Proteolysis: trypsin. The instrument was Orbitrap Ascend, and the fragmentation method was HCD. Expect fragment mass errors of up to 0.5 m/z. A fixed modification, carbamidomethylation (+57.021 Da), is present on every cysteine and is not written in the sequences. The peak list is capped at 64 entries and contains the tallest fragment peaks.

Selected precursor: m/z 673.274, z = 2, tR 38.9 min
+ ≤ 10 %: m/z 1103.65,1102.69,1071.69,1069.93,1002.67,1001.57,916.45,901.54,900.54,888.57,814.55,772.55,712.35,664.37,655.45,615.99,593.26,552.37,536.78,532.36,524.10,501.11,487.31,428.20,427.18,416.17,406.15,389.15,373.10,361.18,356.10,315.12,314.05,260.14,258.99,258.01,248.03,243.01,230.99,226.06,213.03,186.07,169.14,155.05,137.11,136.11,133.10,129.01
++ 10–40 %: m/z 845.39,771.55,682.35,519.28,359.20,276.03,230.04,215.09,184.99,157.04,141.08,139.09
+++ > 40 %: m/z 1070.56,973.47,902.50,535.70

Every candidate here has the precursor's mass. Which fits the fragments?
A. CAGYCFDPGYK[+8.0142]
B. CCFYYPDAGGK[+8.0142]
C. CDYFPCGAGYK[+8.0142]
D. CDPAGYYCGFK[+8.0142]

The answer is D. Ion matches (b and y): 2 for A, 3 for B, 6 for C and 15 for D.

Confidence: 99%
Peak labels:
y1: 155.05
y3: 359.20
y4: 519.28
y5: 682.35
y6: 845.39
y7: 902.50
y8: 973.47
y8(2+): 487.31
y9: 1070.56
y9(2+): 535.70
y10(2+): 593.26
b2: 276.03
b3: 373.10
b5: 501.11
b2-18: 258.01
b3-17: 356.10
b4-17: 427.18
a1: 133.10
a2: 248.03
a4: 416.17
immonium Y: 136.11
y9+i: 1071.69